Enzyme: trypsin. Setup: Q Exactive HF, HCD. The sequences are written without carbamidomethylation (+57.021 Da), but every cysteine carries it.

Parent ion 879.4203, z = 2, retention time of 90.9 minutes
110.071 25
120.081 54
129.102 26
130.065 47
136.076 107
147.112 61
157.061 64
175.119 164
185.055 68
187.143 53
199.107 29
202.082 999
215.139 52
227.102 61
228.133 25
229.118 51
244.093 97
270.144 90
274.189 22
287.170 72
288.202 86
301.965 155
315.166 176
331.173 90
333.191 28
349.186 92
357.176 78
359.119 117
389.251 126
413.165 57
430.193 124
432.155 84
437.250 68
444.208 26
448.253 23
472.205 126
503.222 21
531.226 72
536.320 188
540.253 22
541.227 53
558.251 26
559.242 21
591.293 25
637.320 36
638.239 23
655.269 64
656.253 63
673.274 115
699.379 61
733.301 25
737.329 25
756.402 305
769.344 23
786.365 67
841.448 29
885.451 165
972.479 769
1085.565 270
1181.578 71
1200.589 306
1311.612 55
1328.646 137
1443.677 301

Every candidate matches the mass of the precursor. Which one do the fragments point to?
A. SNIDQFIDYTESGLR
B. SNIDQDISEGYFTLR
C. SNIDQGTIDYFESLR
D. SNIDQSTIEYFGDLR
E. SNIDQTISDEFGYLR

Pick B, SNIDQDISEGYFTLR.

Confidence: confident, 99%
Matched peaks: 202.08 is b2 | 972.48 is y8 | 1200.59 is y10 | 756.40 is y6 | 1443.68 is y12 | 1085.57 is y9 | 536.32 is y4 | 315.17 is b3 | 885.45 is y7 | 175.12 is y1 | 1328.65 is y11 | 472.21 is int IDQD | 389.25 is y3 | 430.19 is b4 | 359.12 is int DQD | 673.27 is b6 | 136.08 is Imm-Y | 244.09 is int DQ | 288.20 is y2 | 357.18 is int IDQ | 287.17 is a3 | 185.06 is b2-17 | 786.37 is b7 | 655.27 is b6-18 | 656.25 is b6-17 | 699.38 is y5 | 413.17 is b4-17 | 1311.61 is y11-17 | 120.08 is Imm-F | 187.14 is int TL-28 | 541.23 is b5-17 | 215.14 is int TL | 229.12 is int ID | 558.25 is b5 | 444.21 is int QDIS | 228.13 is int NI | 769.34 is b7-17